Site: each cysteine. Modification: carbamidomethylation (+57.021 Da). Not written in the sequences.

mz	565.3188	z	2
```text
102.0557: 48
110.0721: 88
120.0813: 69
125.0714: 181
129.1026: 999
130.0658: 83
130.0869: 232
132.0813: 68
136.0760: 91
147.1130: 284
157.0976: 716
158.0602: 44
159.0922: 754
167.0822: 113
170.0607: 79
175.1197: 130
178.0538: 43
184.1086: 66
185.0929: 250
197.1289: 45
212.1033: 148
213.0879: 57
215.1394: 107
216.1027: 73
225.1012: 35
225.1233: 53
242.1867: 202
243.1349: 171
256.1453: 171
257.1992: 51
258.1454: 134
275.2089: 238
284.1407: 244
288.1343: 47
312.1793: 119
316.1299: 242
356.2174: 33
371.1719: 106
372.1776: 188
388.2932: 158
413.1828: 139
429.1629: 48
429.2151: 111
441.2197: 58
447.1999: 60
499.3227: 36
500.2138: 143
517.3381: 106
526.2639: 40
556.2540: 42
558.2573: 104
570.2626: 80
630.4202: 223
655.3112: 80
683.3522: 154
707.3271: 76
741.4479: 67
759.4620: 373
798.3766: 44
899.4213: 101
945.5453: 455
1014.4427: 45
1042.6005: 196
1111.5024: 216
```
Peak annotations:
147.1130	y1
275.2089	y2
388.2932	y3
517.3381	y4
630.4202	y5
759.4620	y6
945.5453	y7
1042.6005	y8
185.0929	b2
371.1719	b3
500.2138	b4
129.1026	y1-H2O
130.0869	y1-NH3
257.1992	y2-H2O
499.3227	y4-H2O
741.4479	y6-H2O
167.0822	b2-H2O
157.0976	a2
215.1394	internal EI-CO
225.1233	internal EI-H2O
242.1867	internal LK
243.1349	internal EI
256.1453	internal PW-CO
284.1407	internal PW
288.1343	internal WE-CO
316.1299	internal WE
356.2174	internal IEL
372.1776	internal EIE
413.1828	internal PWE
429.2151	internal WEI
526.2639	internal PWEI
558.2573	internal WEIE
655.3112	internal PWEIE
102.0557	immonium E
159.0922	immonium W
Best match: SPWEIELKK, 99%
Modifications: none; Theoretical neutral mass: 1128.6179 Da; Error: +4.5 ppm; Matched intensity: 75%; Measured neutral mass: 1128.623 Da; Order not shown by the fragments: none
Likely also present: SGILPNPDTDIEEHR/3 at m/z 564.95, with y1 175.1197, b3 258.1454, y2 312.1793, y3 441.2197, y4 570.2626, y5 683.3522, y6 798.3766, y7 899.4213, y9 1111.5024

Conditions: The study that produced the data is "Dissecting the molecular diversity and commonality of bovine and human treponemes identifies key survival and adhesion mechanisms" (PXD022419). Sample details: material: cell pellet. The peptides come from proteins digested with trypsin. Which instrument? Q Exactive.